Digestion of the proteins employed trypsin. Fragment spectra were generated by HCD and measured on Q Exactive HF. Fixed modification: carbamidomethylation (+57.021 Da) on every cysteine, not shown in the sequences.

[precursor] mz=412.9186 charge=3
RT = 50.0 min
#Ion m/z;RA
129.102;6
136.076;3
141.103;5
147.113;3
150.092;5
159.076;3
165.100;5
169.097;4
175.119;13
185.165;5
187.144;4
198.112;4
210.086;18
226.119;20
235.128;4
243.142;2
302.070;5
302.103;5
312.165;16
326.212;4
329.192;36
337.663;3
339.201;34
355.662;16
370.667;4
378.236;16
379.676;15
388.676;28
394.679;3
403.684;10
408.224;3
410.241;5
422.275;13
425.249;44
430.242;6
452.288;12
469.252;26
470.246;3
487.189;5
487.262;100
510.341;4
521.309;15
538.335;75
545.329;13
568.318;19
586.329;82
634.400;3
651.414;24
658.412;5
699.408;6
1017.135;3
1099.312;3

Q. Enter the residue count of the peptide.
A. A total of 12 residues.

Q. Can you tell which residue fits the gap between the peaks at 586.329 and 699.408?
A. It works out to 113.079, which fits leucine or isoleucine (L/I) (residue mass 113.084).

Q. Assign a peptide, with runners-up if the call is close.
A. KAPQILVGTPGR
Estimated probability: 0.99

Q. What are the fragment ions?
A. 487.262 -> y5, 586.329 -> y6, 538.335 -> b5, 425.249 -> b4, 329.192 -> y3, 339.201 -> PQI internal, 469.252 -> y5-H2O, 651.414 -> b6, 226.119 -> PQ internal, 568.318 -> y6-H2O, 312.165 -> y3-NH3, 521.309 -> b5-NH3, 175.119 -> y1, 452.288 -> PQIL internal, 430.242 -> y4, 699.408 -> y7, 410.241 -> APQI internal, 141.103 -> AP-CO internal, 165.100 -> y3++, 235.128 -> y5-H2O++, 510.341 -> a5, 326.212 -> b6++, 169.097 -> AP internal, 408.224 -> b4-NH3, 159.076 -> GT internal

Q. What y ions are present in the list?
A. y1, y3, y4, y5, y6 and y7.

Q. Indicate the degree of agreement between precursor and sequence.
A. The error is -0.8 ppm relative to the theoretical m/z of 412.9189.

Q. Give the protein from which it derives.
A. DEAD-box ATP-dependent RNA helicase CshA (cshA, A0A3S6QMX9, Liquorilactobacillus hordei), residues 118 to 129.

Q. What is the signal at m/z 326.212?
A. The peak at m/z 326.212 comes from b6++, that is, the first 6 residues (KAPQIL), charge 2+.